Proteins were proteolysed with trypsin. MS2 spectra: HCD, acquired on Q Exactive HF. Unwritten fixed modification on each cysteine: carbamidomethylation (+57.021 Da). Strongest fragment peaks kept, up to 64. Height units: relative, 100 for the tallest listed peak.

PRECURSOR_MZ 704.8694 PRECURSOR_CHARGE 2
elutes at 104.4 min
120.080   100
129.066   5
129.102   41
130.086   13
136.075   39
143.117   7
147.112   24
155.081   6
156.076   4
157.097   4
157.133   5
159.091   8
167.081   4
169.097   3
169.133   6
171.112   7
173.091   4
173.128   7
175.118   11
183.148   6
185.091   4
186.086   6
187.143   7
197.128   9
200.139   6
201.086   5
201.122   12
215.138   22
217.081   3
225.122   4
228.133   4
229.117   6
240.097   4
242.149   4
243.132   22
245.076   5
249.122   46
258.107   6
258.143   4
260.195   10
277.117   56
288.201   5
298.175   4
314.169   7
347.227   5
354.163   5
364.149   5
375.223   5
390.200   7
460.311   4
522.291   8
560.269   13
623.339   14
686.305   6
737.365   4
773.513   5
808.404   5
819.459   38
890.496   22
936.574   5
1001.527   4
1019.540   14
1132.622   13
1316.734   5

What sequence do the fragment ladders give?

In neutral form, the 2+ precursor at m/z 704.8694 has a mass of 1407.724 Da.

y ions read from the C-terminal end; the starting point is water plus a proton (19.018):
y1 147.112: +128.094 = K
y2 260.195: +113.083 = L/I
y3 375.223: +115.028 = D
y4 522.291: +147.068 = F
y5 623.339: +101.048 = T
y7 819.459: +196.120 = maybe P + V; order not shown
y8 890.496: +71.037 = A
y9 1019.540: +129.044 = E
y10 1132.622: +113.082 = L/I
Taking the last y ion from MH+ leaves 276.11 = maybe E + F; order not shown

The b ions, taken from the N-terminus, build up from a proton (1.007):
b2 277.117: +276.110 = maybe E + F; order not shown
b3 390.200: +113.083 = L/I

Putting the steps together: <276.110>LEA<196.120>TFDLK. This is not a full sequence. Read L as L or I.

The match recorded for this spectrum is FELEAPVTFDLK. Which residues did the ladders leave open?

FE accounts for the 276.110 gap (calc. 276.111).
PV accounts for the 196.120 gap (calc. 196.121).
Its calculated mass is 1407.729 Da, and the precursor gives 1407.724.

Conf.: 99%
Peak identities:
ion	m/z
immonium F	120.080
b2	277.117
a2	249.122
y1-H2O	129.102
y7	819.459
y1	147.112
int. EL	243.132
y8	890.496
int. EL-CO	215.138
y9	1019.540
y5	623.339
y10	1132.622
y1-NH3	130.086
int. PVTFD	560.269
int. VT	201.122
y2	260.195
int. PV	197.128
y4	522.291
int. LEA	314.169
int. VT-CO	173.128
b3	390.200
int. PV-CO	169.133
int. DL	229.117
int. EA	201.086
int. TFD	364.149
y3	375.223
int. EL-H2O	225.122
int. EA-CO	173.091
int. PVT	298.175
y9-H2O	1001.527
int. AP	169.097